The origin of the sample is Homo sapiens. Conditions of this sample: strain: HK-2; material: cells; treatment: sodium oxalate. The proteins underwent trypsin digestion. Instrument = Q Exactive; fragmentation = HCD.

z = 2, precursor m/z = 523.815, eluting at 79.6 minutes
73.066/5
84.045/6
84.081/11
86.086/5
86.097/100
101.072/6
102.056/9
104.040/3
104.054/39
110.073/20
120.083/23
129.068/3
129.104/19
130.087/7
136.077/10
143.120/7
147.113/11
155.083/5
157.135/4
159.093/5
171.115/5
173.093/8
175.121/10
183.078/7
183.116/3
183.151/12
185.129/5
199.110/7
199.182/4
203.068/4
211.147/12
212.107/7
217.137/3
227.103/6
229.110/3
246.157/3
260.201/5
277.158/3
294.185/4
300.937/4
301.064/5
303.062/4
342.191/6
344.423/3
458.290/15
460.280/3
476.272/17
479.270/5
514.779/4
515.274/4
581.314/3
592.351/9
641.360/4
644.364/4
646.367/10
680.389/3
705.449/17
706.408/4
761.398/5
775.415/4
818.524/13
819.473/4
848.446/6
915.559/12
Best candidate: MPLIIQGFK (99%)
Elemental formula: C50H83N11O11S
Calculated mass: 1045.5994 Da
Explained intensity: 57%
Cleavages seen: 7 of 8
From protein: Selenide, water dikinase 1 (SEPHS1, P49903)
Precursor neutral mass: 1045.615 Da
Residues the ladder does not order: Q6-G7
Labelled peaks:
147.113,y1 +K
294.185,y2 +F
479.270,y4 +QG
592.351,y5 +I
705.449,y6 +I
818.524,y7 +L
915.559,y8 +P
458.290,y8++
342.191,b3 +MPL
129.104,y1-H2O
130.087,y1-NH3
277.158,y2-NH3
183.151,internal-PL-CO
211.147,internal-PL
84.045,imm Q-NH3
84.081,imm K-NH3
86.097,imm L/I
101.072,imm Q
104.054,imm M
120.083,imm F